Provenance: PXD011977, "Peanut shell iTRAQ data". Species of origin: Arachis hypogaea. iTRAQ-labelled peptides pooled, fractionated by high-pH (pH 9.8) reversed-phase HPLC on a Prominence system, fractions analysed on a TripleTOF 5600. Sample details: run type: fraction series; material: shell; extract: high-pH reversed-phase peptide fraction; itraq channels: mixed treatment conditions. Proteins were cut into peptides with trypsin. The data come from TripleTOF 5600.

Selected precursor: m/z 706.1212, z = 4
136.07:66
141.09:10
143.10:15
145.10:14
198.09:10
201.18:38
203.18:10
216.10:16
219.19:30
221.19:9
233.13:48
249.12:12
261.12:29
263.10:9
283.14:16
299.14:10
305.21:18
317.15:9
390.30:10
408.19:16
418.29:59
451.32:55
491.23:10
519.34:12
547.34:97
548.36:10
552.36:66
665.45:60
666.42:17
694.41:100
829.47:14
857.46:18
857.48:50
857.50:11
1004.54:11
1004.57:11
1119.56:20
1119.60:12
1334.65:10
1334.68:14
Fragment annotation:
mz,ion
136.07,imm Y
198.09,internal-TN-H2O
216.10,internal-TN
233.13,internal-PY-CO
249.12,internal-FT
261.12,internal-PY
263.10,internal-FD
299.14,internal-TNT-H2O
317.15,internal-TNT
390.30,a1
418.29,b1
451.32,y1
519.34,a2
547.34,b2
552.36,y2
665.45,y3
666.42,a3
694.41,b3
829.47,a4
857.48,b4
1004.54,b5
1119.56,b6
1334.65,b8
Best match: (itraq8)-LEFYFDTNPYFTNTVLTK(itraq8)
Estimated confidence: 0.99
Modified residues: an iTRAQ 8-plex tag on the N-terminus and an iTRAQ 8-plex tag on K18
Chemical formula: C120[13C]14H197N27[15N]2O37
Error: -9.9 ppm
Intensity explained: 75%
Backbone bonds with an ion: 10 of 17
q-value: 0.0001
Neutral mass: 2820.456 Da
Residues the ladder does not order: T7-N8, P9-V15